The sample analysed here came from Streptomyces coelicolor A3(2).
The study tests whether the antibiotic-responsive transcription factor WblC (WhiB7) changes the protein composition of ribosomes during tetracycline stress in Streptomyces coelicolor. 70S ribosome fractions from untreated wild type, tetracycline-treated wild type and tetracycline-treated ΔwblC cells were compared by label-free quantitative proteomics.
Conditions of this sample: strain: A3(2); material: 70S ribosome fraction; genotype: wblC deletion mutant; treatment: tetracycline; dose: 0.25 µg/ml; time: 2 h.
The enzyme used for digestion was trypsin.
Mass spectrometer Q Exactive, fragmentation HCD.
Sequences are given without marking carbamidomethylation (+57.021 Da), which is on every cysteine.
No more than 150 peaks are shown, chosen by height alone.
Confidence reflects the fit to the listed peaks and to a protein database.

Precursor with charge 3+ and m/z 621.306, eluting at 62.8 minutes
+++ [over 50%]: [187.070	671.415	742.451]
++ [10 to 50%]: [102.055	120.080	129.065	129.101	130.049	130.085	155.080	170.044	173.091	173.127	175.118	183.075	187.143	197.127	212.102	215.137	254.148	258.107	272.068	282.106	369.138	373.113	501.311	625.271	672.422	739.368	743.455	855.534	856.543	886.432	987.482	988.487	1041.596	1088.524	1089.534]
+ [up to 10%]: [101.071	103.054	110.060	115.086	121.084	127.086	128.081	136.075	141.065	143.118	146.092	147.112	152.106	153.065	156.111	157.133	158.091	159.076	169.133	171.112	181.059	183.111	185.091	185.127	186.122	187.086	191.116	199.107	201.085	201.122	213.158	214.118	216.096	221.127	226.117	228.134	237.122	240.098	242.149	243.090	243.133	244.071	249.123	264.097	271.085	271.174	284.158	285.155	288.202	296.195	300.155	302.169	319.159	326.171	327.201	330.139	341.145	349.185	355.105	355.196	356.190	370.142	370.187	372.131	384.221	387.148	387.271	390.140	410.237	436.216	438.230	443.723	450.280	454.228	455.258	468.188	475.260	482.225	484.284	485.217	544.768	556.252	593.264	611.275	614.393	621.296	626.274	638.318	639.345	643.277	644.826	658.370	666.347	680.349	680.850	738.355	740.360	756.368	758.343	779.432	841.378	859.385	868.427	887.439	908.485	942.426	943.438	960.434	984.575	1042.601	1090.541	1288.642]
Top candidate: QCTLASLTTFTYRGDK
Confidence: firm, 99%
Not ruled out: none
Elemental formula: C80H128N22O27S; Intensity explained: 22%; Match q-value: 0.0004; From protein: Phosphoglycerate mutase (SCO4470, Q9F2R9); Position in protein: 184-199; Residues the ladder does not order: Q1-T3, S6-L7, G14-D15
Labelled peaks: 147.112 y(1) | 319.159 y(3) | 475.260 y(4) | 638.318 y(5) | 739.368 y(6) | 370.187 y(6)^2 | 886.432 y(7) | 443.723 y(7)^2 | 987.482 y(8) | 1088.524 y(9) | 544.768 y(9)^2 | 1288.642 y(11) | 644.826 y(11)^2 | 680.349 y(12)^2 | 390.140 b(3) | 129.101 y(1)-18 | 130.085 y(1)-17 | 868.427 y(7)-18 | 271.085 b(2)-18 | 272.068 b(2)-17 | 372.131 b(3)-18 | 373.113 b(3)-17 | 485.217 b(4)-18 | 556.252 b(5)-18 | 643.277 b(6)-18 | 756.368 b(7)-18 | 101.071 a(1) | 120.080 imm. F | 136.075 imm. Y | 121.084 imm. F isotope | 680.850 y(12)^2 isotope | 887.439 y(7) isotope | 988.487 y(8) isotope | 1089.534 y(9) isotope | 1090.541 y(9) 2nd isotope
Likely also present: EAGEIAGLNVLR (2+), giving 175.118 y(1) | 201.085 b(2) | 258.107 b(3) | 288.202 y(2) | 387.148 b(4) | 387.271 y(3) | 501.311 y(4) | 614.393 y(5) | 671.415 y(6) | 742.451 y(7) | 855.534 y(8) | 984.575 y(9) | 1041.596 y(10)